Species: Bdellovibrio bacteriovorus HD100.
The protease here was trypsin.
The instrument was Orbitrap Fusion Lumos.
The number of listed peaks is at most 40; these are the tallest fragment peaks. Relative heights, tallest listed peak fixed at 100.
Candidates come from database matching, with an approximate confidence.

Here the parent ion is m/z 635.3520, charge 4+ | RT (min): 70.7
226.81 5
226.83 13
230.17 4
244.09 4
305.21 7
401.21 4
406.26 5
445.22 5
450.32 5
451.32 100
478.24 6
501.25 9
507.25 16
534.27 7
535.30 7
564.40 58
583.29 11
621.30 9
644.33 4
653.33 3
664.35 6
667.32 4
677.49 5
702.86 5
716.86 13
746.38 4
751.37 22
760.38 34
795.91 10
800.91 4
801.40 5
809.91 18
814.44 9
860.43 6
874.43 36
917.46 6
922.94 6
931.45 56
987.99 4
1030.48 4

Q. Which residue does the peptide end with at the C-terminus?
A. Lysine, symbol K.

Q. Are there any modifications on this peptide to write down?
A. Yes, report a TMTpro tag on the N-terminus and a TMTpro tag on K16.

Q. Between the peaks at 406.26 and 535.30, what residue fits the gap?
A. Here the gap is 129.04, a match for glutamate (E) with its residue mass of 129.04.

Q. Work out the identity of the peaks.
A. {"internal EN": 244.09, "intact tag": 305.21, "b(4)²⁺": 401.21, "b(1)": 406.26, "b(8)³⁺": 445.22, "y(1)": 451.32, "b(9)³⁺": 478.24, "b(10)³⁺": 507.25, "b(2)": 535.30, "y(2)": 564.40, "b(12)³⁺": 583.29, "b(13)³⁺": 621.30, "b(3)": 664.35, "b(8)²⁺": 667.32, "y(3)": 677.49, "b(9)²⁺": 716.86, "b(10)-H2O²⁺": 751.37, "b(10)²⁺": 760.38, "b(11)-H2O²⁺": 800.91, "b(4)": 801.40, "b(11)²⁺": 809.91, "b(12)²⁺": 874.43, "b(13)-NH3²⁺": 922.94, "b(13)²⁺": 931.45, "b(14)²⁺": 987.99, "b(6)": 1030.48}

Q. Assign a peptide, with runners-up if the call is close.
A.
1) [TMTpro]-TEEHNDRFVSVENLLK[TMTpro]	0.99

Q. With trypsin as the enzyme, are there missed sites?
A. The chain stayed uncut after R7, which makes 1.